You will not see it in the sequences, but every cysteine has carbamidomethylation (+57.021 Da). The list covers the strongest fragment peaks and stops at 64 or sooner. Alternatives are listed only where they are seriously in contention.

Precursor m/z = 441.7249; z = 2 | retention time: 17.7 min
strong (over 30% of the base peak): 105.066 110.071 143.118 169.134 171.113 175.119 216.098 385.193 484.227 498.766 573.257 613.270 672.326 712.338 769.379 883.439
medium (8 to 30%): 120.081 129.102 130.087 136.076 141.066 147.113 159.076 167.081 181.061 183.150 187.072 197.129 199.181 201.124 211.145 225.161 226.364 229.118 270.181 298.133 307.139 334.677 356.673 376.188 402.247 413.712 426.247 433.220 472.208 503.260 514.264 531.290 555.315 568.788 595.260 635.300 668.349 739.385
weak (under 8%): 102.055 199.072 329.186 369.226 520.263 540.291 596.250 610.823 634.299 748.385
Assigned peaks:
102.055 → immonium E
110.071 → immonium H
143.118 → a2
171.113 → b2
175.119 → y1
270.181 → b3
298.133 → y5-H2O^2
307.139 → y5^2
356.673 → y6^2
484.227 → y4
595.260 → y5-H2O
613.270 → y5
712.338 → y6
Likeliest peptide: GLVEGHDR - 0.95
Formula: C36H59N13O13
Theoretical neutral mass: 881.4355 Da
Share of listed intensity explained: 35%
Backbone bonds with an ion: 4 of 7
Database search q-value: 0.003
Protein: Supervillin (SVIL, O95425)
Location: 1737-1744
Observed mass: 881.435 Da
Specificity: one end was not made by the enzyme
Stretches of unproven order: G1-L2, G5-D7

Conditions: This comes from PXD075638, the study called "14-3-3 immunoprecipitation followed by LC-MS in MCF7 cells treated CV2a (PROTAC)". The sample was prepared from Homo sapiens. Sample conditions: strain: MCF7; material: cells; extract: pan-14-3-3 immunoprecipitation. Proteins were subjected to digestion with trypsin. Instrument: Orbitrap Exploris 480, HCD.